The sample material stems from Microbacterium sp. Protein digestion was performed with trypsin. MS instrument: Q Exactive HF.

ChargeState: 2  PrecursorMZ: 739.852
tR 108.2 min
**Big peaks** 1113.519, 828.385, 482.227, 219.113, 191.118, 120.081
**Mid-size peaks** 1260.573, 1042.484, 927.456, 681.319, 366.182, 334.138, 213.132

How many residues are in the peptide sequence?
A total of 13 residues.

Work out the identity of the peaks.
120.081 imm(F), 191.118 a2, 219.113 b2, 334.138 internal-FAD, 366.182 b3, 482.227 y4, 681.319 y6, 828.385 y7, 927.456 y8, 1042.484 y9, 1113.519 y10

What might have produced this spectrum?
AFFADVFAQYGDK (99%)

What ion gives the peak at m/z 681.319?
What appears at m/z 681.319 is y6, namely the last 6 residues (AQYGDK), charge 1+.

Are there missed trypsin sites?
Count: 0.

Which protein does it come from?
Isocitrate dehydrogenase [NADP] (MLI01_13220, A0A4Y4B897, Microbacterium maritypicum), residues 273 to 285; it is shared, with other genes numbering 3.

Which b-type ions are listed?
b2 and b3.